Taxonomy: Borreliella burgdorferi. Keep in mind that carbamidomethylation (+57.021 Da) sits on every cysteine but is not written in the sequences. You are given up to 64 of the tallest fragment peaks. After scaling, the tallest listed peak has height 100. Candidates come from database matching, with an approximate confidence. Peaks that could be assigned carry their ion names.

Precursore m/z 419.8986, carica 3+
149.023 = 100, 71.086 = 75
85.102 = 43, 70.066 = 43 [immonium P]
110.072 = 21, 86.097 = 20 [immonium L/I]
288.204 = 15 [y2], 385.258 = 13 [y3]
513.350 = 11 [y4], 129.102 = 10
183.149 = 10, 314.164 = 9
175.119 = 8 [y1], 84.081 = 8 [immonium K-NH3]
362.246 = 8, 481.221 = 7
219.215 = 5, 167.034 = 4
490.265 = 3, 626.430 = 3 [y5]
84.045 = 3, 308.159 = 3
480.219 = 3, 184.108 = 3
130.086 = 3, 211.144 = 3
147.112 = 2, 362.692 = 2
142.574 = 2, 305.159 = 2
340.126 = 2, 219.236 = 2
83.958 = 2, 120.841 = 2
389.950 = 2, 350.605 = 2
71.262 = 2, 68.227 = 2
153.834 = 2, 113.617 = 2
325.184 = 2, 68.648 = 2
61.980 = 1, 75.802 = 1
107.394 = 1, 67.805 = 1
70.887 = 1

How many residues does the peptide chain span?
9 residues in total.

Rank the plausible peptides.
* [Acetyl]-FFS[Phospho]KIKPLR	firm